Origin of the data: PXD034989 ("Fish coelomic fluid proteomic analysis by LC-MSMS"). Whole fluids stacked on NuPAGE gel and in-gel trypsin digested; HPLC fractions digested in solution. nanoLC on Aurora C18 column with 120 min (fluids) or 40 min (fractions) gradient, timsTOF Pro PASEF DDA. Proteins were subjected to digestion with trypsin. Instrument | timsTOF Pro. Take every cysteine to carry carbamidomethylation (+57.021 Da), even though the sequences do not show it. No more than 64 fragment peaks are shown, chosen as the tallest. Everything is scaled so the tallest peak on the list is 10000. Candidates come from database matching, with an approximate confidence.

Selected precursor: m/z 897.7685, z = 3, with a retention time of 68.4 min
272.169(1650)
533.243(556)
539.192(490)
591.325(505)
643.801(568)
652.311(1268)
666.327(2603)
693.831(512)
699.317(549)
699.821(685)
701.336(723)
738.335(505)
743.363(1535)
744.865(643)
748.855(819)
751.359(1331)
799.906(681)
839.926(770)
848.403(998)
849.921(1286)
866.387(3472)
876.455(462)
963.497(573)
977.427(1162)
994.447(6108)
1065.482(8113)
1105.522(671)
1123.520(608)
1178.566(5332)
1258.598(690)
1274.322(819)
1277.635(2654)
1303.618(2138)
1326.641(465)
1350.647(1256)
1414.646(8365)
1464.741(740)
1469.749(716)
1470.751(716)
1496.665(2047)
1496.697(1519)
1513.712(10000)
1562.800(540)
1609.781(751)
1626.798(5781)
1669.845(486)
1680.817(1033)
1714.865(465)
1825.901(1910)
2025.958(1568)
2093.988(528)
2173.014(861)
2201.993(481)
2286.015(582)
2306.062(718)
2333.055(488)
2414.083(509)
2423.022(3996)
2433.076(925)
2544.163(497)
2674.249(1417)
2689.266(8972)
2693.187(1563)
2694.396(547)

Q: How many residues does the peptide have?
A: A total of 22 residues.

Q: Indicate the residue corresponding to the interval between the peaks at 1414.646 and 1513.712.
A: A gap of 99.066 fits valine (V), residue mass 99.068.

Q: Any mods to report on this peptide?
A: Yes, this peptide carries oxidation on M5.

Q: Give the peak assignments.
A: 591.325 is y5+; 751.359 is y6+; 866.387 is y7+; 994.447 is y8+; 1065.482 is y9+; 533.243 is y9++; 1178.566 is y10+; 1277.635 is y11+; 2025.958 is y17+; 2173.014 is y18+; 666.327 is b5+; 876.455 is b7+; 963.497 is b8+; 1123.520 is b9+; 643.801 is b10++; 1414.646 is b11+; 1513.712 is b12+; 1626.798 is b13+; 1825.901 is b15+; 2201.993 is b18+; 977.427 is y8-NH3+; 1105.522 is b9-H2O+; 1350.647 is b11-CH4SO+; 699.317 is b11-NH3++; 1496.697 is b12-NH3+; 748.855 is b12-NH3++; 1562.800 is b13-CH4SO+; 1609.781 is b13-NH3+; 1680.817 is b14-NH3+; 2286.015 is b19-NH3+; 2414.083 is b20-H2O+; 539.192 is int SCYQ; 699.821 is b11-NH3++ iso1

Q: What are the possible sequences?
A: {"YKINM[Oxidation]PLSCYQVLAQDCTTELK": "99%"}

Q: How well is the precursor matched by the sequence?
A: Computed m/z 897.7657, giving +3.1 ppm error.

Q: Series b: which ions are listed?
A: b5, b7, b8, b9, b10, b11, b12, b13, b15 and b18.

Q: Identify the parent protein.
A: Vitellogenin (vtg1, Q92093, Oncorhynchus mykiss), residues 1406 to 1427; it is shared, with other genes numbering 24.

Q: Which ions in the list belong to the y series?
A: y5, y6, y7, y8, y9, y10, y11, y17 and y18.